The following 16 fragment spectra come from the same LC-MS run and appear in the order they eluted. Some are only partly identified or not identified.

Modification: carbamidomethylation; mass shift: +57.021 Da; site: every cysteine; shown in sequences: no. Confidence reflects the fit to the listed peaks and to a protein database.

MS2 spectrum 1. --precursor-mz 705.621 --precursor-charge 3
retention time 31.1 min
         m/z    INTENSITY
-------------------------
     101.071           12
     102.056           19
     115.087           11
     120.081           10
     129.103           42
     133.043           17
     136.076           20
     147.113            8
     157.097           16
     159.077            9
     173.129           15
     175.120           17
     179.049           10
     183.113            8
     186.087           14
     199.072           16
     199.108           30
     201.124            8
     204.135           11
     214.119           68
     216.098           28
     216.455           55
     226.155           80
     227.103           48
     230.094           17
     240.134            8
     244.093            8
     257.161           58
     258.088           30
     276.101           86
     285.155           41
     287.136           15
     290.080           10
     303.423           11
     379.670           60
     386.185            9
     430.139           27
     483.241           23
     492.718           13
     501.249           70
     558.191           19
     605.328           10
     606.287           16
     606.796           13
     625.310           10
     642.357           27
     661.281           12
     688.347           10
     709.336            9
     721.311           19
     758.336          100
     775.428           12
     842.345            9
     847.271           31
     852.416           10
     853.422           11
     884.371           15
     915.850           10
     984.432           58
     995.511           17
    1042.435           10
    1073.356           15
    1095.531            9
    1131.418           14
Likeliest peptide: VGGAPGCDQCEPEPCPKPC, secure, 99%
Chemical formula: C84H131N25O31S4
Matched intensity: 66%
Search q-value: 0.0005
Protein match: Mucin-2 (Fcgbp, E9Q9C6)
Position in protein: 1814-1832
Assigned peaks:
179.049: y1
276.101: y2
501.249: y4
661.281: y5
758.336: y6
379.670: y6^2
984.432: y8
492.718: y8^2
915.850: y15^2
157.097: b2
214.119: b3
285.155: b4
842.345: b9
1131.418: b11
386.185: y3-H2O
483.241: y4-H2O
129.103: a2
257.161: a4
186.087: internal GGA
199.108: internal EP-CO
216.098: internal DQ-CO
226.155: internal PK
227.103: internal EP
244.093: internal DQ
290.080: internal CE
430.139: internal PGCD
709.336: internal PEPCPK
101.071: immonium Q
102.056: immonium E
133.043: immonium C(cam)

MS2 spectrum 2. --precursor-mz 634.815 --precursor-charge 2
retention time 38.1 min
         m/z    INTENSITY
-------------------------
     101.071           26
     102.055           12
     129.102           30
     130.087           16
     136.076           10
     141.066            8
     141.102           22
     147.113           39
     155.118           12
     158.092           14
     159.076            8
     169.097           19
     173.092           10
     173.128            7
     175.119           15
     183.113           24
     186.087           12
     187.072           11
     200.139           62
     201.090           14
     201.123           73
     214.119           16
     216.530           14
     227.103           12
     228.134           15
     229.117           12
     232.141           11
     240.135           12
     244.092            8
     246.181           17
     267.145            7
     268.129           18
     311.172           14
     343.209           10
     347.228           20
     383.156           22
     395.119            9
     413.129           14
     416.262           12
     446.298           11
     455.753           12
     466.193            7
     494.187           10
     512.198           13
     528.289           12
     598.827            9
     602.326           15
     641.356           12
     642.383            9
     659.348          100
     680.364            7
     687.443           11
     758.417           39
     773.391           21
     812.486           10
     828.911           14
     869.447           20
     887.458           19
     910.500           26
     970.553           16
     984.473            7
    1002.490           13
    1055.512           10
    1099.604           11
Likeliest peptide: unassigned

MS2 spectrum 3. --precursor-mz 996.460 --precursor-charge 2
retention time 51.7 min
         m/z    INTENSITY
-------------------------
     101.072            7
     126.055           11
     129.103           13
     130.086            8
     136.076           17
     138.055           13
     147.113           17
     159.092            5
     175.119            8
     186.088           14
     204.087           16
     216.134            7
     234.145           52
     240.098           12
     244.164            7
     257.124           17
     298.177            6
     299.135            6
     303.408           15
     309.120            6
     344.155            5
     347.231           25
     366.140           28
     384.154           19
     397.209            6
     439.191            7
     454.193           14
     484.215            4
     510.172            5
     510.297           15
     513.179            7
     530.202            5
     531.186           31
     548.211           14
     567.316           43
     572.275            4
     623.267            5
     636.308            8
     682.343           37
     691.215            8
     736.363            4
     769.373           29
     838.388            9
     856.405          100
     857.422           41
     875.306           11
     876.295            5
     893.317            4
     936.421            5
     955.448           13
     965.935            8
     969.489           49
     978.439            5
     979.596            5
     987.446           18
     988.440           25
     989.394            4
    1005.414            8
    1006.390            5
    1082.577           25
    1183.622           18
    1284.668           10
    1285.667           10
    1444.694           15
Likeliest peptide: QGASGM(ox)CTTLISSN(deam)GYLSK, secure, 99%
Chemical formula: C81H134N22O32S2
Matched intensity: 69%
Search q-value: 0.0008
Protein match: Polymeric immunoglobulin receptor (Pigr, O70570)
Position in protein: 58-76
Assigned peaks:
147.113: y1
234.145: y2
347.231: y3
510.297: y4
567.316: y5
682.343: y6
769.373: y7
856.405: y8
969.489: y9
1082.577: y10
1183.622: y11
1284.668: y12
1444.694: y13
186.088: b2
257.124: b3
344.155: b4
548.211: b6
129.103: y1-H2O
130.086: y1-NH3
216.134: y2-H2O
838.388: y8-H2O
240.098: b3-NH3
384.154: b5-NH3
484.215: b6-CH4SO
530.202: b6-H2O
531.186: b6-NH3
691.215: b7-NH3
893.317: b9-NH3
1005.414: b10-H2O
1006.390: b10-NH3
101.072: a1
987.446: precursor-H2O^2
510.172: internal M(ox)CTT
136.076: immonium Y
1285.667: y12 isotope

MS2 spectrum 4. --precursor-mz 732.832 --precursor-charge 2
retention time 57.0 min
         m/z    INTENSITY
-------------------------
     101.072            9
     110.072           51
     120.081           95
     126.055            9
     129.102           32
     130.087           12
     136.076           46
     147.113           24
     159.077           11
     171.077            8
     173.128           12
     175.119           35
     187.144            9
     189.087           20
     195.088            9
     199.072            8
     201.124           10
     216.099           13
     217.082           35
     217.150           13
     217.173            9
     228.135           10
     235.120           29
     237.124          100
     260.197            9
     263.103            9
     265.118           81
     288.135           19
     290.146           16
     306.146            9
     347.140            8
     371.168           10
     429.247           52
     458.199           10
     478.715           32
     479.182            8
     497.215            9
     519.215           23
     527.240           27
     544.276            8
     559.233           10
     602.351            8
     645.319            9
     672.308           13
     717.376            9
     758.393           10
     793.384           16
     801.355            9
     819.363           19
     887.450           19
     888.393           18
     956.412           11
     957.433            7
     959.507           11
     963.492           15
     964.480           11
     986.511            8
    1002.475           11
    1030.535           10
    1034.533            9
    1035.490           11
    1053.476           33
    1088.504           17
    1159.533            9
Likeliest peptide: TYFPHFDVSHGSA, secure, 99%
Chemical formula: C68H89N17O20
Matched intensity: 48%
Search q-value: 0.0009
Assigned peaks:
371.168: y4
458.199: y5
819.363: y8
478.715: y9^2
1053.476: y10
527.240: y10^2
265.118: b2
159.077: y2-H2O
216.099: y3-H2O
801.355: y8-H2O
237.124: a2
195.088: internal HG
235.120: internal PH
263.103: internal FD
497.215: internal PHFD
110.072: immonium H
120.081: immonium F
136.076: immonium Y

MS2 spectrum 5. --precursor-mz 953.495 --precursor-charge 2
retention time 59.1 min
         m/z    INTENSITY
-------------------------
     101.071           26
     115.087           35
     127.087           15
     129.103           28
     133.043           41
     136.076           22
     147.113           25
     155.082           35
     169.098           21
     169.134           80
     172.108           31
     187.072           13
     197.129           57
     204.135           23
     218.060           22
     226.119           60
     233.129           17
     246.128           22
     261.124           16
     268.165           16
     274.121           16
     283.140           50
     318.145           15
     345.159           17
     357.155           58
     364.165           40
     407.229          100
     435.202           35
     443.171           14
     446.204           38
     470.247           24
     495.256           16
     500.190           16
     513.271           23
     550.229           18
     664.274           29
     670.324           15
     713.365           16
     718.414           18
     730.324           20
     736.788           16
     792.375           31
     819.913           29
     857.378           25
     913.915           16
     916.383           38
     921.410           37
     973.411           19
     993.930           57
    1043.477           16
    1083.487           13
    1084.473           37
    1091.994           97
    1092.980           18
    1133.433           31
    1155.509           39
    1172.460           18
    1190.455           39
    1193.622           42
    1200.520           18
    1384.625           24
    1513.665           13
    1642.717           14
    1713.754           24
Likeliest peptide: VPAPGYQPTYNPTLPYK, probable, 85%
Chemical formula: C91H132N20O25
Matched intensity: 30%
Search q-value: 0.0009
Assigned peaks:
147.113: y1
407.229: y3
718.414: y6
1193.622: y10
819.913: y14^2
197.129: b2
268.165: b3
713.365: b7
129.103: y1-H2O
169.134: a2
226.119: internal APG
318.145: internal PGY
446.204: internal PGYQ
101.071: immonium Q
136.076: immonium Y

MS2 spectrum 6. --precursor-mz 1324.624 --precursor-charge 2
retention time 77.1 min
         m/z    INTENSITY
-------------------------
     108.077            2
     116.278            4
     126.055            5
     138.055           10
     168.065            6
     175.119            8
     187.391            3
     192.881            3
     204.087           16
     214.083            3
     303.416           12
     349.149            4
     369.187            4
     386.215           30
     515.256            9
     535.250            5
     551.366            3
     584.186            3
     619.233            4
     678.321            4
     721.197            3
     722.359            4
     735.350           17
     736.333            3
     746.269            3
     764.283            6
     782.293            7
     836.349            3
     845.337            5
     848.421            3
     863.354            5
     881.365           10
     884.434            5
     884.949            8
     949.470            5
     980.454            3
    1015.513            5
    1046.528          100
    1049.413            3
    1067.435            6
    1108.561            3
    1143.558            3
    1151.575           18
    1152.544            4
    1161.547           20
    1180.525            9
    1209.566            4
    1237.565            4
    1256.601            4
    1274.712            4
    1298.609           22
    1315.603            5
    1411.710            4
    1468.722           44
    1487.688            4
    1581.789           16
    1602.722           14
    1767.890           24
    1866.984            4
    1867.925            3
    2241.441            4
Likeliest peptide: SSGN(deam)SGQYVWIGLHDPTLGYEPNR, probable, 90%; or SSGNSGQ(deam)YVWIGLHDPTLGYEPNR, outside chance, 5%
Localization is not certain.
Chemical formula: C117H170N32O39
Matched intensity: 77%
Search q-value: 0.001
Protein match: Regenerating islet-derived protein 3-gamma (Reg3g, O09049)
Position in protein: 94-117
Assigned peaks for the leading candidate:
175.119: y1
386.215: y3
515.256: y4
678.321: y5
735.350: y6
848.421: y7
949.470: y8
1046.528: y9
1161.547: y10
1298.609: y11
1411.710: y12
1468.722: y13
1581.789: y14
1767.890: y15
884.434: y15^2
1866.984: y16
1015.513: y17^2
1151.575: y20^2
619.233: b7
782.293: b8
881.365: b9
1067.435: b10
1180.525: b11
1237.565: b12
1487.688: b14
1602.722: b15
369.187: y3-NH3
1143.558: y10-H2O
214.083: b3-H2O
764.283: b8-H2O
863.354: b9-H2O
1049.413: b10-H2O
1315.603: precursor-H2O^2
349.149: internal GQY

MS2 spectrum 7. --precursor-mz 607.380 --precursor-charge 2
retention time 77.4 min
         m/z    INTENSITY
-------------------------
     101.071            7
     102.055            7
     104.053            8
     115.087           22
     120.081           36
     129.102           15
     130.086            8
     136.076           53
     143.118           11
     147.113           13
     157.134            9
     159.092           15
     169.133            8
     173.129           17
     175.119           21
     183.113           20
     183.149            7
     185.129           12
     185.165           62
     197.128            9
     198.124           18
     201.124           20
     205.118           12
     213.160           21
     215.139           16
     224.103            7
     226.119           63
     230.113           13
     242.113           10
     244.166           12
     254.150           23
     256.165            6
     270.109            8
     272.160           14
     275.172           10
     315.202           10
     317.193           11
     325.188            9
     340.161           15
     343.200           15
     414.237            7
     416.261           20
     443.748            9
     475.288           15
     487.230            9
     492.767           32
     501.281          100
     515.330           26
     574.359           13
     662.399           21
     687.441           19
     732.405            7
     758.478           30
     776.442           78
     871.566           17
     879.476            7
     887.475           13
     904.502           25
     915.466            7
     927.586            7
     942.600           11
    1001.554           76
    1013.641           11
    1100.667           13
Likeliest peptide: ISAALALVSLGAK, probable, 90%; or ISAALAIVSLGAK, outside chance, 10%
The sequence fits with Ile and with Leu.
Chemical formula: C55H100N14O16
Matched intensity: 27%
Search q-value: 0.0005
Assigned peaks for the leading candidate:
147.113: y1
275.172: y3
475.288: y5
574.359: y6
687.441: y7
758.478: y8
871.566: y9
942.600: y10
1013.641: y11
1100.667: y12
201.124: b2
272.160: b3
343.200: b4
129.102: y1-H2O
130.086: y1-NH3
183.113: b2-H2O
254.150: b3-H2O
325.188: b4-H2O
173.129: a2
244.166: a3
315.202: a4
230.113: internal SAA
256.165: internal AAL

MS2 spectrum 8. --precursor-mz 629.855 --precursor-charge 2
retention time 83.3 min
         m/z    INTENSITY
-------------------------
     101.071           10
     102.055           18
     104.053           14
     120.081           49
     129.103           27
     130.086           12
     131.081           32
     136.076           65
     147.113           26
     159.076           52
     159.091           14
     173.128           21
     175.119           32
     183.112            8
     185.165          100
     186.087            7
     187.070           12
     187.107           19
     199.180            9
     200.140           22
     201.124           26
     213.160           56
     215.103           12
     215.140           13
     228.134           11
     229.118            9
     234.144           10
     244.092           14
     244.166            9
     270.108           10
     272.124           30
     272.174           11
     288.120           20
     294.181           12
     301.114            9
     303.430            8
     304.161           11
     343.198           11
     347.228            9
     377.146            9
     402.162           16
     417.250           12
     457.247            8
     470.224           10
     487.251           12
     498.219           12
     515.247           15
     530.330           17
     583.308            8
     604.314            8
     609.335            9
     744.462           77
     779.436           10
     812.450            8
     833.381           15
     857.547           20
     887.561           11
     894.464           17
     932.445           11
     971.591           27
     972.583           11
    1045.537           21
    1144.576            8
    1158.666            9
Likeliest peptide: LVLVNDFYFK at M+1, probable, 90%
Chemical formula: C63H92N12O15
Matched intensity: 34%
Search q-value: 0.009
Protein match: OTTMUSG00000000712 protein (Serpinb6d, Q3UWK8)
Position in protein: 163-172
Assigned peaks:
147.113: y1
294.181: y2
457.247: y3
604.314: y4
833.381: y6
932.445: y7
1045.537: y8
213.160: b2
129.103: y1-H2O
130.086: y1-NH3
185.165: a2
377.146: internal NDF
120.081: immonium F
136.076: immonium Y

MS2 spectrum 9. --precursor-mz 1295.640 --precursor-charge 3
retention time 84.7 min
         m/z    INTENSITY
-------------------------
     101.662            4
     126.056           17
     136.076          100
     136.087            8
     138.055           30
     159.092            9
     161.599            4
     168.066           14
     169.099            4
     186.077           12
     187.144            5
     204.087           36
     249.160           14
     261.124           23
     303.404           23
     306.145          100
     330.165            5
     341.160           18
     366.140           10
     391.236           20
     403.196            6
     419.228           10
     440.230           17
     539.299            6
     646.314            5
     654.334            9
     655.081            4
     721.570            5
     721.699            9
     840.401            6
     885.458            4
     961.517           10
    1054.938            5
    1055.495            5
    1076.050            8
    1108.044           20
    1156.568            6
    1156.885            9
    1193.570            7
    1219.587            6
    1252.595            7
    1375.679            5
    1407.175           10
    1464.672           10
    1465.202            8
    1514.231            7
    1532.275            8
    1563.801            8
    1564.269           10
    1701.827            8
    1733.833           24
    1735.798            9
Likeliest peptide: AAYIPGWVVDGEIQGNPPRPEM(ox)TEATQPVLENFSR, uncertain, 55%
Assigned peaks:
961.517: y8
1108.044: y19^2
1193.570: y21^2
1407.175: y25^2
1464.672: y26^2
1514.231: y27^2
1733.833: y31^2
306.145: b3
419.228: b4
1076.050: y19-CH4SO^2
1156.568: y20-NH3^2
1701.827: y31-CH4SO^2
391.236: a4
341.160: internal PGW
440.230: internal PGWV
539.299: internal PGWVV
136.076: immonium Y
159.092: immonium W

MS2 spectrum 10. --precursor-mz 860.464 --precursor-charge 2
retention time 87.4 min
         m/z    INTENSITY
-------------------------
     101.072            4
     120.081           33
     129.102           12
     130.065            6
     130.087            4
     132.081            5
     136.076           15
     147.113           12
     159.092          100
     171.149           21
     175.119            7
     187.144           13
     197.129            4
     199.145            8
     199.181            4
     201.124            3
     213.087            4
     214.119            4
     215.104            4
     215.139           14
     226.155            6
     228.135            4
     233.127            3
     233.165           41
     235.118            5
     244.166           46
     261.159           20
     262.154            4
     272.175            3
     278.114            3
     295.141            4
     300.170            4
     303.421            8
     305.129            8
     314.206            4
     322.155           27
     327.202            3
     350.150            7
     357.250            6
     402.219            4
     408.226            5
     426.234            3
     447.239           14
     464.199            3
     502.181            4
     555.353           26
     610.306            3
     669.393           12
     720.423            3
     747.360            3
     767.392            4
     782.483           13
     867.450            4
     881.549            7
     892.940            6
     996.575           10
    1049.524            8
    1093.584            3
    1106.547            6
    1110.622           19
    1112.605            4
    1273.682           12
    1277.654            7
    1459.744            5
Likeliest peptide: FIWYNN(deam)VINPTLPK, secure, 98%
Chemical formula: C84H122N18O21
Matched intensity: 76%
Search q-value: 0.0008
Protein match: Pancreatic triacylglycerol lipase (Pnlip, Q6P8U6)
Position in protein: 417-430
Assigned peaks:
147.113: y1
244.166: y2
357.250: y3
555.353: y5
669.393: y6
782.483: y7
881.549: y8
996.575: y9
1110.622: y10
1273.682: y11
1459.744: y12
261.159: b2
447.239: b3
610.306: b4
129.102: y1-H2O
130.087: y1-NH3
226.155: y2-H2O
1093.584: y10-NH3
233.165: a2
187.144: internal TL-CO
197.129: internal TL-H2O
215.104: internal N(deam)V
215.139: internal TL
228.135: internal IN
272.175: internal IW-CO
278.114: internal YN
300.170: internal IW
322.155: internal WY-CO
327.202: internal VIN
350.150: internal WY
426.234: internal INPT
120.081: immonium F
136.076: immonium Y
159.092: immonium W

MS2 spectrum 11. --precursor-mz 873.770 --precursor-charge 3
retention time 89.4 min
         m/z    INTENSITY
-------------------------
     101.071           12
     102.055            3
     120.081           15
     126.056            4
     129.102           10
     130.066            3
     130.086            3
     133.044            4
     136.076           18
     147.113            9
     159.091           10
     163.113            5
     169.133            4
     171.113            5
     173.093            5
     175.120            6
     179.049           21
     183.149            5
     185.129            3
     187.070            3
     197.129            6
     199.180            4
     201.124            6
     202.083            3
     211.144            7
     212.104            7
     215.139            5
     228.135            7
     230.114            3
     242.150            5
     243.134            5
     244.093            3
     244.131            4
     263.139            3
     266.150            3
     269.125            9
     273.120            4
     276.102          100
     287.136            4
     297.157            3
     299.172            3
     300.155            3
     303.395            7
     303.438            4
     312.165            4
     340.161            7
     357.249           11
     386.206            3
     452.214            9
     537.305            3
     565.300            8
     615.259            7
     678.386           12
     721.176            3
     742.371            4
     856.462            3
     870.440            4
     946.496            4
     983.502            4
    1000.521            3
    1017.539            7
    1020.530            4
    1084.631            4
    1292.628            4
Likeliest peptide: SAQLGDAVQLACLPPAGEILPNGAPC, probable, 85%
Chemical formula: C112H183N31O37S2
Matched intensity: 46%
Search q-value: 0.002
Assigned peaks:
179.049: y1
276.102: y2
615.259: y6
1292.628: y13
287.136: b3
742.371: b8
870.440: b9
983.502: b10
269.125: b3-H2O
244.093: internal GDA
266.150: internal PPA
299.172: internal QLG
300.155: internal GEI
340.161: internal PNGA
452.214: internal PPAGE
565.300: internal PPAGEI
101.071: immonium Q
102.055: immonium E
133.044: immonium C(cam)

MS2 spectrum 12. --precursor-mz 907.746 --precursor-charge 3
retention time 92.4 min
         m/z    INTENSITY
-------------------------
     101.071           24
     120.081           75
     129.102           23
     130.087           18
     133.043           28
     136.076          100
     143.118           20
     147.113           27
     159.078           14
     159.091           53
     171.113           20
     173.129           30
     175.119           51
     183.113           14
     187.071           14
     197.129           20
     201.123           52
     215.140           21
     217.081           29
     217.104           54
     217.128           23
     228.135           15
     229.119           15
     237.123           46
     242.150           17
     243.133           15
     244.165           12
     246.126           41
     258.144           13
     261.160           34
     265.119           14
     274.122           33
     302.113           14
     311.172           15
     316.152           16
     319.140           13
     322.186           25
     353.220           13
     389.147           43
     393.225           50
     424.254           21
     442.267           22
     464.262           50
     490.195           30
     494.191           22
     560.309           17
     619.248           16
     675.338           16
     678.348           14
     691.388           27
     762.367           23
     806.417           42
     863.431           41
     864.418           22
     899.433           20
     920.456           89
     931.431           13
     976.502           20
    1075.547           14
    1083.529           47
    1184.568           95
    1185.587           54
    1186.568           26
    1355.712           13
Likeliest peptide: TSWDFIEGEADDGITYNDNLAAFR at M+1, probable, 90%
Chemical formula: C120H170N30O43
Matched intensity: 57%
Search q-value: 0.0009
Protein match: 2-Hydroxyacid oxidase 2 (Hao2, Q9NYQ2)
Position in protein: 20-43
Assigned peaks:
175.119: y1
322.186: y2
393.225: y3
464.262: y4
691.388: y6
806.417: y7
920.456: y8
1083.529: y9
1184.568: y10
490.195: b4
619.248: b5-H2O
143.118: internal GI-CO
159.078: internal EG-CO
171.113: internal GI
187.071: internal EG
197.129: internal IT-H2O
215.140: internal IT
228.135: internal NL
237.123: internal TY-CO
243.133: internal IE
261.160: internal FI
265.119: internal TY
274.122: internal SW
302.113: internal WD
389.147: internal SWD
494.191: internal TYND
120.081: immonium F
136.076: immonium Y
159.091: immonium W

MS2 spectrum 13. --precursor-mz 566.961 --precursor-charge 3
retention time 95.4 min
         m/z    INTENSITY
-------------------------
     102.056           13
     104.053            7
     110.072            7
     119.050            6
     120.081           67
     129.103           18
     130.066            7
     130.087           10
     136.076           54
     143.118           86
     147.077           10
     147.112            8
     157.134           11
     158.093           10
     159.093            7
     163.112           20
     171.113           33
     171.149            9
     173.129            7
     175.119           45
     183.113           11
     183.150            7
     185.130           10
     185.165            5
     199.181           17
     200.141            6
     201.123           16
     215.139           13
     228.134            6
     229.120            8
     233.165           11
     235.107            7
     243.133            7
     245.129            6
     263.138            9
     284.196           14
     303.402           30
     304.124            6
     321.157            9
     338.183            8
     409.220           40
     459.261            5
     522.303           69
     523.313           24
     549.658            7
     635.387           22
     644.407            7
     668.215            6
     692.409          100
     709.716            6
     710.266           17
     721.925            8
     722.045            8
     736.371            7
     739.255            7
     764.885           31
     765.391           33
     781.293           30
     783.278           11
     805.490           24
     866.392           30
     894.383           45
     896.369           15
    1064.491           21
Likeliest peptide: GLGTDEDAIIGILAYR and a sodium ion in place of a proton (+21.982 Da), position not fixed by the fragments, probable, 90%
Protein match: Annexin A4 (Anxa4, P97429)
Position in protein: 29-44
Assigned peaks:
175.119: y1
338.183: y2
409.220: y3
522.303: y4
635.387: y5
692.409: y6
805.490: y7
736.371: y13^2
764.885: y14^2
171.113: b2
228.134: b3
710.266: b7
781.293: b8
894.383: b9
1064.491: b11
158.093: y1-NH3
321.157: y2-NH3
143.118: a2
200.141: a3
866.392: a9
157.134: internal AI-CO
185.130: internal AI
235.107: internal AY
284.196: internal IIG
102.056: immonium E
136.076: immonium Y
765.391: y14^2 isotope

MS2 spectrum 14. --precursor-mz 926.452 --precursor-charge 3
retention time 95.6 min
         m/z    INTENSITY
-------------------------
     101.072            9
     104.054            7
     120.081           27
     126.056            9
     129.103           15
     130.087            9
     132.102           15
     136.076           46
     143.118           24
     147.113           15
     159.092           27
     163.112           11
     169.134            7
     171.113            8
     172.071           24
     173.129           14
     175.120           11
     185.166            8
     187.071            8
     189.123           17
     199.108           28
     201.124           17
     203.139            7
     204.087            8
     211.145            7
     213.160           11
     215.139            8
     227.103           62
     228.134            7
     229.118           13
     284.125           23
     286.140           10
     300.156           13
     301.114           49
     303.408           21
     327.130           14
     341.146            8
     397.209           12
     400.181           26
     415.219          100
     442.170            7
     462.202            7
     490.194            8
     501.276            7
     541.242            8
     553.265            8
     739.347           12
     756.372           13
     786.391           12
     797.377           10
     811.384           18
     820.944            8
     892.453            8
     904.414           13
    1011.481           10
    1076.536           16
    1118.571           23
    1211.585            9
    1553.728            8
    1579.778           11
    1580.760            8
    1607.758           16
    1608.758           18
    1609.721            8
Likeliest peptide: NGEVLGWPENQWRPPLPDNYPEGI, probable, 90%
Chemical formula: C127H181N33O38
Matched intensity: 48%
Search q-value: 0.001
Assigned peaks:
132.102: y1
189.123: y2
415.219: y4
904.414: y8
1211.585: y11
1011.481: y17^2
172.071: b2
301.114: b3
400.181: b4
756.372: b7
171.113: y2-H2O
300.156: y3-H2O
397.209: y4-H2O
553.265: b6-NH3
739.347: b7-NH3
284.125: internal PEG
286.140: internal GEV
327.130: internal PDN
341.146: internal PEN
490.194: internal PDNY
811.384: internal PENQWR
101.072: immonium Q
136.076: immonium Y
159.092: immonium W

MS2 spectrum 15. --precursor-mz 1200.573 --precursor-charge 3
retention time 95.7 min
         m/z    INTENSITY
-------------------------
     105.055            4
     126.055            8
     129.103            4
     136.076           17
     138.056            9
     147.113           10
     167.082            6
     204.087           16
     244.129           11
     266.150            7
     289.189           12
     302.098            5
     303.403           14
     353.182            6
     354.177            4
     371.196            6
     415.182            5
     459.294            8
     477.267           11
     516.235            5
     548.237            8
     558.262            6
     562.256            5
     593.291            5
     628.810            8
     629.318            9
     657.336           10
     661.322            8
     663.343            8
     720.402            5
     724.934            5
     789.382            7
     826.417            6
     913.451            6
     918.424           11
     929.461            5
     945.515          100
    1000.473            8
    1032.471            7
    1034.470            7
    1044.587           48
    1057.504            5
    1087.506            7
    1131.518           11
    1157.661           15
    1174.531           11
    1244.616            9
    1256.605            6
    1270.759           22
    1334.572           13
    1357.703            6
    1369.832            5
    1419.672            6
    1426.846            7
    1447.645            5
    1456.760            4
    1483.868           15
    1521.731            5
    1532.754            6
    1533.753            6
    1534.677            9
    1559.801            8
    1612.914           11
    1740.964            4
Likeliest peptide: TN(deam)GELAQTLQQAYLPSVSYSICSSSSYWGSSVK, probable, 90%
Chemical formula: C157H239N39O56S
Matched intensity: 27%
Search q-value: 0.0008
Protein match: Chymotrypsin-like elastase family member 1 (Cela1, Q91X79)
Position in protein: 163-195
Assigned peaks:
147.113: y1
477.267: y5
663.343: y6
826.417: y7
913.451: y8
1000.473: y9
1087.506: y10
1174.531: y11
1334.572: y12
1447.645: y13
1534.677: y14
1034.470: y19^2
516.235: b5
929.461: b9
1057.504: b10
1256.605: b12
1419.672: b13
1532.754: b14
129.103: y1-H2O
1533.753: y28-H2O^2
302.098: internal N(deam)GE
415.182: internal N(deam)GEL
136.076: immonium Y

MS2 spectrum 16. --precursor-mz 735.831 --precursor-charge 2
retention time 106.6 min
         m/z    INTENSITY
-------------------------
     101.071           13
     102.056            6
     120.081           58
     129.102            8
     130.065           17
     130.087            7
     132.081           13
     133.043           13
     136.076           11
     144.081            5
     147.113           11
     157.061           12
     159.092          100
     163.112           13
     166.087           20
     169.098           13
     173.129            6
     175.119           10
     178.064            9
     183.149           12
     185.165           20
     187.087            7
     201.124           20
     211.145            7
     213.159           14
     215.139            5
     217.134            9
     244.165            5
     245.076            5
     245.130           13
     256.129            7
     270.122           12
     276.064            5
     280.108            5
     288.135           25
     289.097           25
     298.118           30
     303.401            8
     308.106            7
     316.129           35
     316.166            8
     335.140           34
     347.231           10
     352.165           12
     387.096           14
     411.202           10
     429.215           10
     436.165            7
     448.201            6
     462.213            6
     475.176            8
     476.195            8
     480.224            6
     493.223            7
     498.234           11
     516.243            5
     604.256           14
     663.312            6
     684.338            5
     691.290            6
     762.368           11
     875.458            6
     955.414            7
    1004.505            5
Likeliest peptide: EWISPAFCQWF, secure, 99%
Chemical formula: C72H91N15O17S
Matched intensity: 59%
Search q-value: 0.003
Assigned peaks:
166.087: y1
352.165: y2
480.224: y3
955.414: y7
316.129: b2
429.215: b3
516.243: b4
684.338: b6
462.213: y3-H2O
298.118: b2-H2O
411.202: b3-H2O
498.234: b4-H2O
102.056: a1
288.135: a2
169.098: internal PA
173.129: internal IS-CO
201.124: internal IS
256.129: internal SPA
289.097: internal CQ
308.106: internal FC
316.166: internal PAF
436.165: internal FCQ
475.176: internal CQW
476.195: internal PAFC
604.256: internal PAFCQ
101.071: immonium Q
120.081: immonium F
133.043: immonium C(cam)
159.092: immonium W

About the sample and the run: The study covers Homo sapiens and Mus musculus. Proteins were proteolysed with trypsin. Frag. method: HCD.